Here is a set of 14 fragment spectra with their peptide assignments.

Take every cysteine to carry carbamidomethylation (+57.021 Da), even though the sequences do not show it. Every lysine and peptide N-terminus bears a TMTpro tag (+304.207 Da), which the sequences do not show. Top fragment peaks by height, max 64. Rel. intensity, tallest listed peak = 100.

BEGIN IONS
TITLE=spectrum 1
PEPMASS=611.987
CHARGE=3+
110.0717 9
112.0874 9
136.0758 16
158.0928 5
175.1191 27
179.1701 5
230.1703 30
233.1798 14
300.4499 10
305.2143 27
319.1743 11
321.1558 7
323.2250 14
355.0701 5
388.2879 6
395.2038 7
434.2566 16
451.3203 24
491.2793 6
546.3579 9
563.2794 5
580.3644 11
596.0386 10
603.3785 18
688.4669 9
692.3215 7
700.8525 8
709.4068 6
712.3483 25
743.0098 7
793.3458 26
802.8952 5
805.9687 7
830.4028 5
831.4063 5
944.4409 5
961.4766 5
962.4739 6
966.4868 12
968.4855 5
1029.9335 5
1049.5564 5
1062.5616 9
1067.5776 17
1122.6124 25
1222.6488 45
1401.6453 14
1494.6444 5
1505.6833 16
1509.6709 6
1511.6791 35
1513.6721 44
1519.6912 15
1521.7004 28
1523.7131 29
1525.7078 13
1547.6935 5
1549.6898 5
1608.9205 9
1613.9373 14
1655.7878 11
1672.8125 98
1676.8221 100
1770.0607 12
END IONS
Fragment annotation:
- 451.32: y1
- 580.36: y2
- 709.41: y3
- 1122.61: y6
- 700.85: y8^2
- 434.26: b1
- 712.35: b3
- 563.28: b6^2
- 692.32: b8^2
- 112.09: immonium R-17
- 136.08: immonium Y
- 305.21: cleaved tag
Best candidate: EYDQEREEK
Certainty: 0.90
Organism: Homo sapiens
Neutral mass: 1832.939 Da

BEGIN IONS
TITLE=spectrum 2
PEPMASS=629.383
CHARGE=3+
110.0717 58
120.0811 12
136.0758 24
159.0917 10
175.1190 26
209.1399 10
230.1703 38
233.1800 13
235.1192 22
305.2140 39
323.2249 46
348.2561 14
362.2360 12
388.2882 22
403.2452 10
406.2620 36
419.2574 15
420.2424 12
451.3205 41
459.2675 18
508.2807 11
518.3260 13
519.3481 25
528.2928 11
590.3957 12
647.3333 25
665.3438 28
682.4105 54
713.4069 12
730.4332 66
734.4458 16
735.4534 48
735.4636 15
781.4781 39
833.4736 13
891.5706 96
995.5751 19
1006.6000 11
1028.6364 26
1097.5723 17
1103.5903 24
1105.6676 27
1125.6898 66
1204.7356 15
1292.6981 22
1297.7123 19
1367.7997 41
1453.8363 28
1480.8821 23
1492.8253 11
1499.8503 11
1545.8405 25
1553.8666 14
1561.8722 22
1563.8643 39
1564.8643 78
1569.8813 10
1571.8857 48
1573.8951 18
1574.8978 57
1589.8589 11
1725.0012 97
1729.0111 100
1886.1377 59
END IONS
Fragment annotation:
- 451.32: y1
- 891.57: y5
- 1006.60: y6
- 1105.67: y7
- 1204.74: y8
- 1367.80: y9
- 1480.88: y10
- 406.26: b1
- 519.35: b2
- 682.41: b3
- 781.48: b4
- 995.58: b6
- 590.40: y2-17
- 1886.14: prec
- 136.08: immonium Y
- 305.21: cleaved tag
Best candidate: TIYVVDNGLRK
Certainty: 0.99
Organism: Homo sapiens
Neutral mass: 1885.127 Da

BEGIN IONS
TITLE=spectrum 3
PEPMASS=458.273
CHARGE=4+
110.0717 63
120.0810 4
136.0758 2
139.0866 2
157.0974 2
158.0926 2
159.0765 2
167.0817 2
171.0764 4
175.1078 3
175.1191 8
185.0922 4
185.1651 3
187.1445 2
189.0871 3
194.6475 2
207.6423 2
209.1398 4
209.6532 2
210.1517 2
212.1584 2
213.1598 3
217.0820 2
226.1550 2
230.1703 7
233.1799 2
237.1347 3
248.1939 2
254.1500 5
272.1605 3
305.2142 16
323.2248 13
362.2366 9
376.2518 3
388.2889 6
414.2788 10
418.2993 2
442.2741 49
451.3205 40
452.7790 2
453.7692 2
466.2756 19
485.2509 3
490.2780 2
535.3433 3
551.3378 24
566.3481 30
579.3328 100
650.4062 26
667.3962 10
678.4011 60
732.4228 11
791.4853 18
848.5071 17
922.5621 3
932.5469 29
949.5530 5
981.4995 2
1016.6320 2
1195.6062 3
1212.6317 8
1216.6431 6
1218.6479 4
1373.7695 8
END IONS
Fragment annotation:
- 451.32: y1
- 566.35: y2
- 667.40: y3
- 442.27: b1
- 579.33: b2
- 678.40: b3
- 791.49: b4
- 848.51: b5
- 949.55: b6
- 466.28: b6-18^2
- 414.28: a1
- 551.34: a2
- 650.41: a3
- 453.77: prec-18^4
- 159.08: int GT
- 185.17: int VL-28
- 189.09: int TD-28
- 209.14: int HV-28
- 213.16: int VL
- 217.08: int TD
- 237.13: int HV
- 254.15: int LGT-18
- 272.16: int LGT
- 110.07: immonium H
- 305.21: cleaved tag
Best candidate: HHVLGTITTDK
Certainty: 0.99
Neutral mass: 1829.063 Da

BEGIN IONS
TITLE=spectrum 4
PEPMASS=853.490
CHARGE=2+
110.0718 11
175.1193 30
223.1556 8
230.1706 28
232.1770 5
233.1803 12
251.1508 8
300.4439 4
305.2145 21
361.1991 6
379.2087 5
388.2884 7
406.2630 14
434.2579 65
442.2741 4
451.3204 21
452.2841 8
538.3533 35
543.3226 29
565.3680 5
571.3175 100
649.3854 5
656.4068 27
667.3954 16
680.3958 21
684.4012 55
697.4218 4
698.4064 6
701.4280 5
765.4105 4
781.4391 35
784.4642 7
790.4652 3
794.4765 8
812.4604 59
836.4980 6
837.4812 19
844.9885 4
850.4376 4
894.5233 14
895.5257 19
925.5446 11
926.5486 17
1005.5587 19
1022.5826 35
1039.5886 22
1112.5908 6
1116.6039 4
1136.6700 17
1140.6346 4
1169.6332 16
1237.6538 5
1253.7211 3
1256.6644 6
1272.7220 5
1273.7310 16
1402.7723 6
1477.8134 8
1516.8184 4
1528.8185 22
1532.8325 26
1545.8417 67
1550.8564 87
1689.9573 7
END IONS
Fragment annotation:
- 451.32: y1
- 538.35: y2
- 667.40: y3
- 781.44: y4
- 894.52: y5
- 1022.58: y6
- 1272.72: y8
- 434.26: b1
- 571.32: b2
- 684.40: b3
- 812.46: b4
- 925.54: b5
- 1039.59: b6
- 649.39: y3-18
- 1005.56: y6-17
- 1237.65: b8-18
- 406.26: a1
- 543.32: a2
- 656.41: a3
- 784.46: a4
- 223.16: int HI-28
- 251.15: int HI
- 379.21: int HIQ
- 110.07: immonium H
- 305.21: cleaved tag
Best candidate: EHIQLNESK
Certainty: 0.99
Organism: Homo sapiens
Neutral mass: 1704.965 Da

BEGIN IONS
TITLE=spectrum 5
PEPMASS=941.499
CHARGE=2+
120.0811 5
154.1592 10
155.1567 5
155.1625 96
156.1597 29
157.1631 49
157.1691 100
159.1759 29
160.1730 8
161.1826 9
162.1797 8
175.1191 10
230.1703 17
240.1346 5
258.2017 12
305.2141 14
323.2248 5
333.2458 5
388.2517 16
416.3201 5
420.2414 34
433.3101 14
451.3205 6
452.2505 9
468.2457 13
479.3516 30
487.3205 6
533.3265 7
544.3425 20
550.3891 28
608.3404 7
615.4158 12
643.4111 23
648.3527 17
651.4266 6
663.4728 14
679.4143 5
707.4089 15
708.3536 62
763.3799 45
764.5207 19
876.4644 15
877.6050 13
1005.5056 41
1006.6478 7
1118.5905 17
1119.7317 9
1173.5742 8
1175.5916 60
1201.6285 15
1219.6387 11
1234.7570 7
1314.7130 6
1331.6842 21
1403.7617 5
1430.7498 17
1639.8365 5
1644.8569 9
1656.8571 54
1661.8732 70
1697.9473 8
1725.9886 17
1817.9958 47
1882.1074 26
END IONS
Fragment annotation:
- 175.12: y1
- 708.35: y6
- 1175.59: y11
- 1331.68: y13
- 1430.75: y14
- 452.25: b1
- 608.34: b3
- 707.41: b4
- 487.32: b2-64
- 544.34: b3-64
- 643.41: b4-64
- 679.41: a4
- 305.21: cleaved tag
Best candidate: M(ox)VGVPAALDMMLTGR
Certainty: 0.90
Organism: Homo sapiens
Neutral mass: 1880.983 Da

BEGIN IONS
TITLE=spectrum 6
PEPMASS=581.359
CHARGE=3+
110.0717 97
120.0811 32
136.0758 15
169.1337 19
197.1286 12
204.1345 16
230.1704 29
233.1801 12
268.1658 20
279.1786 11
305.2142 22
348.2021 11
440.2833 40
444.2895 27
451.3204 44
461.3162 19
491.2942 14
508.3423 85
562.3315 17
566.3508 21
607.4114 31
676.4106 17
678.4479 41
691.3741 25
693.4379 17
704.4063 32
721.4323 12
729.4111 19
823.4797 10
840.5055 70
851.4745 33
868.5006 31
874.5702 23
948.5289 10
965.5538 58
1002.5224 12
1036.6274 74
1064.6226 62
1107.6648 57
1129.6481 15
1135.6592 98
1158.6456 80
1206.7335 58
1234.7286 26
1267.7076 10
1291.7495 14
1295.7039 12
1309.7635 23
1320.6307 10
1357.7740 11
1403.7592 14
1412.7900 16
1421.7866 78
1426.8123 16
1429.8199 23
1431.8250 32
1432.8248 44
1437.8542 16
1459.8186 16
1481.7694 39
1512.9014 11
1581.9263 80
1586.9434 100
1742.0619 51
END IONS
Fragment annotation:
- 451.32: y1
- 508.34: y2
- 607.41: y3
- 678.45: y4
- 874.57: y6
- 461.32: b1
- 721.43: b3
- 868.50: b4
- 965.55: b5
- 1064.62: b6
- 1135.66: b7
- 1234.73: b8
- 1291.75: b9
- 704.41: b3-17
- 851.47: b4-17
- 948.53: b5-17
- 693.44: a3
- 840.51: a4
- 1036.63: a6
- 1107.66: a7
- 1206.73: a8
- 1742.06: prec
- 268.17: int PVA
- 120.08: immonium F
- 136.08: immonium Y
- 305.21: cleaved tag
Best candidate: RPYFPVAVGK
Certainty: 0.99
Neutral mass: 1741.055 Da

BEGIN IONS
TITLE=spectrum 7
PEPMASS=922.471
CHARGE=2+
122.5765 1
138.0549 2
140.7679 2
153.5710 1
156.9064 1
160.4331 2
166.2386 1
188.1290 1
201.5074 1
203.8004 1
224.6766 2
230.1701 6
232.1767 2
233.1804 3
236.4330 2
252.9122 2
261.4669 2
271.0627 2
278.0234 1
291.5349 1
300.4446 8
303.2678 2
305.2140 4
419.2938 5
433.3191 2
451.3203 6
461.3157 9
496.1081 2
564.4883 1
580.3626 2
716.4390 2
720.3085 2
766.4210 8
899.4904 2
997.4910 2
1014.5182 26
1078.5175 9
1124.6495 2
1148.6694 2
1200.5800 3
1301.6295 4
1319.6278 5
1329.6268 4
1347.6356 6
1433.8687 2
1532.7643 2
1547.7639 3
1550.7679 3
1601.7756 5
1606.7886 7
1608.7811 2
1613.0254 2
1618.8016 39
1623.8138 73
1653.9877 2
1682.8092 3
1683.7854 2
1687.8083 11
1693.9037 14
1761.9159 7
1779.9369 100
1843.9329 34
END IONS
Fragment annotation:
- 451.32: y1
- 580.36: y2
- 766.42: y4
- 461.32: b1
- 1078.52: b6
- 1319.63: y9-64
- 899.49: b5-64
- 1014.52: b6-64
- 1200.58: b8-64
- 1329.63: b9-64
- 433.32: a1
- 1843.93: prec
- 305.21: cleaved tag
Best candidate: RPM(ox)EEDGEEK
Certainty: 0.90
Organism: Homo sapiens
Neutral mass: 1842.927 Da

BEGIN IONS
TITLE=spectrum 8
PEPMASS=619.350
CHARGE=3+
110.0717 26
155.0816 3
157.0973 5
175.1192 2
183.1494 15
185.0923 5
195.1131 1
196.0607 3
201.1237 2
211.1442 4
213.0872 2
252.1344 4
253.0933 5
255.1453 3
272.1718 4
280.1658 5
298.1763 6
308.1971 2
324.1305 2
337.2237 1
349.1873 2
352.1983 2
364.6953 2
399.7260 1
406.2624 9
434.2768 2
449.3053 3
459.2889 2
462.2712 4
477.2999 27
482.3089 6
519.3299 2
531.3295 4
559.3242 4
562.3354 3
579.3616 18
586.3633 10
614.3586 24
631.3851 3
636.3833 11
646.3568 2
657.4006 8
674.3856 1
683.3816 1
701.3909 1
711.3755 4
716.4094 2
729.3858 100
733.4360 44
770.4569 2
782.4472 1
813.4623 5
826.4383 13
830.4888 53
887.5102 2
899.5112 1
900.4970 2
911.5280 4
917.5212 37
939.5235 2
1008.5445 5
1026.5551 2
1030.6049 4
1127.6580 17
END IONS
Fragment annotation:
- 175.12: y1
- 272.17: y2
- 482.31: y4
- 579.36: y5
- 636.38: y6
- 733.44: y7
- 830.49: y8
- 917.52: y9
- 1030.60: y10
- 1127.66: y11
- 406.26: b1
- 477.30: b2
- 614.36: b3
- 729.39: b4
- 826.44: b5
- 939.52: b6
- 1026.56: b7
- 255.15: y2-17
- 562.34: y5-17
- 716.41: y7-17
- 813.46: y8-17
- 899.51: y9-18
- 900.50: y9-17
- 459.29: b2-18
- 711.38: b4-18
- 1008.54: b7-18
- 449.31: a2
- 586.36: a3
- 701.39: a4
- 911.53: a6
- 155.08: int PG
- 157.10: int SP-28
- 183.15: int PI-28
- 185.09: int SP
- 195.11: int PP
- 201.12: int IS
- 211.14: int PI
- 213.09: int DP
- 252.13: int PPG
- 253.09: int HD
- 280.17: int PIS-18
- 298.18: int PIS
- 308.20: int PPI
- 324.13: int AHD
- 349.19: int PPGP
- 462.27: int PGPPI
- 559.32: int PPGPPI
- 110.07: immonium H
Best candidate: TAHDPISPPGPPIPR
Certainty: 0.99
Organism: Homo sapiens
Neutral mass: 1855.028 Da

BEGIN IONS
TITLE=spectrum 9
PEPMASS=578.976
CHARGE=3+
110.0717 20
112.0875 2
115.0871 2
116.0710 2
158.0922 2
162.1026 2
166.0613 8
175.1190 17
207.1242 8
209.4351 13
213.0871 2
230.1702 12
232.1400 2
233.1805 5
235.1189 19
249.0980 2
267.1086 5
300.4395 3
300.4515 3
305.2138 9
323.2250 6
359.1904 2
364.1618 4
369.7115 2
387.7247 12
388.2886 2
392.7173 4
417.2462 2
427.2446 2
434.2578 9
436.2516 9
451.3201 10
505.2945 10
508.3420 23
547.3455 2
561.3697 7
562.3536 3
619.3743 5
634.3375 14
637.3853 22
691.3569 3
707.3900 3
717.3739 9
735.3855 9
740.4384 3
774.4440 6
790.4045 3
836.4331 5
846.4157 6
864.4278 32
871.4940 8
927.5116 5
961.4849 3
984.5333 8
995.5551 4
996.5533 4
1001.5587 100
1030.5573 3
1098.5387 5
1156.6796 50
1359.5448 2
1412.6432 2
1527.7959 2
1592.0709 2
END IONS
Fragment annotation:
- 451.32: y1
- 508.34: y2
- 637.39: y3
- 774.44: y4
- 387.72: y4^2
- 871.49: y5
- 436.25: y5^2
- 434.26: b1
- 505.29: b2
- 634.34: b3
- 735.39: b4
- 864.43: b5
- 961.48: b6
- 1098.54: b7
- 619.37: y3-18
- 427.24: y5-18^2
- 717.37: b4-18
- 846.42: b5-18
- 707.39: a4
- 836.43: a5
- 364.16: int EPH
- 110.07: immonium H
- 305.21: cleaved tag
Best candidate: EAETEPHEGK
Certainty: 0.99
Organism: Homo sapiens
Neutral mass: 1733.906 Da

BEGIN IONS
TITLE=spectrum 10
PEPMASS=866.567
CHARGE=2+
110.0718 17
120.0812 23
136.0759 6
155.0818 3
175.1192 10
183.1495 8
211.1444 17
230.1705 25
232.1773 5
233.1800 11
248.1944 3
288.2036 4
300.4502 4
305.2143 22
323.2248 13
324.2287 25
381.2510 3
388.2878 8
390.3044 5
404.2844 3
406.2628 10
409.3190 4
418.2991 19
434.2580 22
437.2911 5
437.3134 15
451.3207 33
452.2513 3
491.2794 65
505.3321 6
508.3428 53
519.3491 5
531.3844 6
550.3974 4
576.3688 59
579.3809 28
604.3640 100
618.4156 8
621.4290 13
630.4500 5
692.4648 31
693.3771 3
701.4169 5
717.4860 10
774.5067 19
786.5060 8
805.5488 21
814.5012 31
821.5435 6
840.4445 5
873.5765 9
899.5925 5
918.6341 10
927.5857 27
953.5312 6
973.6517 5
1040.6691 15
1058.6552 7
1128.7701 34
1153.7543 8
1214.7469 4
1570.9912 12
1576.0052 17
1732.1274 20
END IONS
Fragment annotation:
- 451.32: y1
- 508.34: y2
- 579.38: y3
- 692.46: y4
- 805.55: y5
- 918.63: y6
- 1128.77: y8
- 621.43: y9^2
- 434.26: b1
- 491.28: b2
- 604.36: b3
- 701.42: b4
- 814.50: b5
- 927.59: b6
- 1040.67: b7
- 1153.75: b8
- 406.26: a1
- 576.37: a3
- 786.51: a5
- 899.59: a6
- 1732.13: prec
- 183.15: int IP-28
- 211.14: int IP
- 324.23: int IPL
- 381.25: int GIPL
- 437.31: int IPLI
- 550.40: int PLIIL
- 305.21: cleaved tag
Best candidate: EGIPLIILAGK
Certainty: 0.99
Organism: Homo sapiens
Neutral mass: 1731.119 Da

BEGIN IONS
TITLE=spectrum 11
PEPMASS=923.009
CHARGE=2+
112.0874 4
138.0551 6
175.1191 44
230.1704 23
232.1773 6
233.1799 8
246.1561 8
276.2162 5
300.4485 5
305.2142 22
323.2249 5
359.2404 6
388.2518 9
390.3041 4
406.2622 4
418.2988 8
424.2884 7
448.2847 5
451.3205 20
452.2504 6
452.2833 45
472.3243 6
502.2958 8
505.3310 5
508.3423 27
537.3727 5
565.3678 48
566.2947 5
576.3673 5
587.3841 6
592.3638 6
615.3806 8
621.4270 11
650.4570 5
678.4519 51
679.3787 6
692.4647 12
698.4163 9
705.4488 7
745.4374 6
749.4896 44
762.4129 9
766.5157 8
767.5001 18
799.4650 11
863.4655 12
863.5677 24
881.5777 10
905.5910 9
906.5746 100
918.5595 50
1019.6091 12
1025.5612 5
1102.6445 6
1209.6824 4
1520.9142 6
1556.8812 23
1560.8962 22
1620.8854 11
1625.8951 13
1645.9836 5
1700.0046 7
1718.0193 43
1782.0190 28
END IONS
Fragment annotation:
- 451.32: y1
- 508.34: y2
- 621.43: y3
- 692.46: y4
- 918.56: y6
- 1019.61: y7
- 452.25: b1
- 566.29: b2
- 679.38: b3
- 1102.64: y8-64
- 502.30: b2-64
- 615.38: b3-64
- 762.41: b4-64
- 863.47: b5-64
- 305.21: cleaved tag
Best candidate: M(ox)NLM(ox)TPEALGK
Certainty: 0.99
Organism: Homo sapiens
Neutral mass: 1844.003 Da

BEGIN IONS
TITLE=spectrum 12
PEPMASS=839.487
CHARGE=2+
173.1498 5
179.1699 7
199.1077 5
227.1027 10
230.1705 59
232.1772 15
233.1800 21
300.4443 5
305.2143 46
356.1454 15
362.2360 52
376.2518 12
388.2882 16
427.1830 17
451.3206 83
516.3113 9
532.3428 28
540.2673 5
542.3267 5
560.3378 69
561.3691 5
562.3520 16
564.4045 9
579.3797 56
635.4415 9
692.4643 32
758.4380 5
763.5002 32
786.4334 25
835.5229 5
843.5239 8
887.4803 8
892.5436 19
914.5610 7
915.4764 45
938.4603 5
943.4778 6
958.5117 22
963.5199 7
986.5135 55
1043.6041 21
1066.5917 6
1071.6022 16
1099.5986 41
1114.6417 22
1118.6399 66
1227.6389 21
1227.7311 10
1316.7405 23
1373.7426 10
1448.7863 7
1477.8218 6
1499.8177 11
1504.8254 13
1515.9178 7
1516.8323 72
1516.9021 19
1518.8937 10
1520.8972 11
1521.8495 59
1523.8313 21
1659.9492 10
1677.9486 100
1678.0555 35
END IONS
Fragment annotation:
- 451.32: y1
- 579.38: y2
- 692.46: y3
- 763.50: y4
- 892.54: y5
- 1118.64: y7
- 1316.74: y9
- 362.24: b1
- 560.34: b3
- 786.43: b5
- 915.48: b6
- 986.51: b7
- 1099.60: b8
- 561.37: y2-18
- 562.35: y2-17
- 542.33: b3-18
- 532.34: a3
- 758.44: a5
- 887.48: a6
- 958.51: a7
- 1071.60: a8
- 199.11: int PT
- 227.10: int PE
- 356.15: int PEE
- 427.18: int PEEA
- 540.27: int PEEAI
- 305.21: cleaved tag
Best candidate: GPTPEEAIQK
Certainty: 0.99
Organism: Homo sapiens
Neutral mass: 1676.959 Da

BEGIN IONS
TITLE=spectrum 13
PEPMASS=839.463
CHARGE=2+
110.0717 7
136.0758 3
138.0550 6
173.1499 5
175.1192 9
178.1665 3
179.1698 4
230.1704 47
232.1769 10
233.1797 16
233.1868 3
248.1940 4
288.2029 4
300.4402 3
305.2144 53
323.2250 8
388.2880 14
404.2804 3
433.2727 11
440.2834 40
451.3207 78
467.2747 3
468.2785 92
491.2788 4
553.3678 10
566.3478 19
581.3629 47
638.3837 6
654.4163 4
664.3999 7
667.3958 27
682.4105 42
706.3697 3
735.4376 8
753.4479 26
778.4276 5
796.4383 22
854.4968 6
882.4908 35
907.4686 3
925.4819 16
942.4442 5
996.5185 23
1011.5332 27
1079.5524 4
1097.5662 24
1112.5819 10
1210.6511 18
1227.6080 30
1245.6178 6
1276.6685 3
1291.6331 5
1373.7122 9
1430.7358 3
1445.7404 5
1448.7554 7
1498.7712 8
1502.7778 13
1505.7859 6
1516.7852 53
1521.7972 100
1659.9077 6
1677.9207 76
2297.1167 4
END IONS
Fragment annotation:
- 451.32: y1
- 566.35: y2
- 667.40: y3
- 796.44: y4
- 925.48: y5
- 996.52: y6
- 1097.57: y7
- 1210.65: y8
- 468.28: b1
- 581.36: b2
- 682.41: b3
- 753.45: b4
- 882.49: b5
- 1011.53: b6
- 1112.58: b7
- 1227.61: b8
- 778.43: y4-18
- 907.47: y5-18
- 1079.55: y7-18
- 664.40: b3-18
- 735.44: b4-18
- 440.28: a1
- 553.37: a2
- 654.42: a3
- 854.50: a5
- 1677.92: prec
- 136.08: immonium Y
- 305.21: cleaved tag
Best candidate: YLTAEETDK
Certainty: 0.99
Organism: Homo sapiens
Neutral mass: 1676.911 Da

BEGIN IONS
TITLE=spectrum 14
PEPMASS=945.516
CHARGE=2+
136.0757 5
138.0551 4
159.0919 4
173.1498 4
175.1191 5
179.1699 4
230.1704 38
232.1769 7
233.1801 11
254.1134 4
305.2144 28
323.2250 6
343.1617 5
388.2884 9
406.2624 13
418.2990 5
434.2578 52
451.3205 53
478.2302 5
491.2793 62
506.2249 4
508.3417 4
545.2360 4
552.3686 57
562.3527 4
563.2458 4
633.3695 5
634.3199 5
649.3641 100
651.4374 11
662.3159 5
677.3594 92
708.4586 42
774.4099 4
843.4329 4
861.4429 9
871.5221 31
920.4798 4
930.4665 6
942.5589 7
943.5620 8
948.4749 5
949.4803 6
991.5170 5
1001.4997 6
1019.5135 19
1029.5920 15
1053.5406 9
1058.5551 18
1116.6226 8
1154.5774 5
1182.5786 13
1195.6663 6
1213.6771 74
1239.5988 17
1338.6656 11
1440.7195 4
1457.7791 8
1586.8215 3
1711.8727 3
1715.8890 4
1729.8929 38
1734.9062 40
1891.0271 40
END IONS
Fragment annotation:
- 451.32: y1
- 552.37: y2
- 651.44: y3
- 708.46: y4
- 871.52: y5
- 942.56: y6
- 1029.59: y7
- 1116.62: y8
- 1213.68: y9
- 434.26: b1
- 491.28: b2
- 677.36: b3
- 774.41: b4
- 861.44: b5
- 948.47: b6
- 1019.51: b7
- 1182.58: b8
- 1239.60: b9
- 1338.67: b10
- 1195.67: y9-18
- 843.43: b5-18
- 930.47: b6-18
- 1001.50: b7-18
- 406.26: a1
- 649.36: a3
- 920.48: a6
- 991.52: a7
- 1154.58: a8
- 343.16: int PSSA
- 506.22: int PSSAY
- 563.25: int PSSAYG
- 136.08: immonium Y
- 159.09: immonium W
- 305.21: cleaved tag
- 943.56: y6 M+1
Best candidate: EGWPSSAYGVTK
Certainty: 0.99
Organism: Homo sapiens
Neutral mass: 1889.017 Da

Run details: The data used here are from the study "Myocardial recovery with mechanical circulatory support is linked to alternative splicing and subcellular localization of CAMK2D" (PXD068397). The analysed material came from Homo sapiens. The protease here was trypsin. Run on Q Exactive HF-X. Processing: isotope clusters collapsed and converted to charge 1; other peaks left as measured.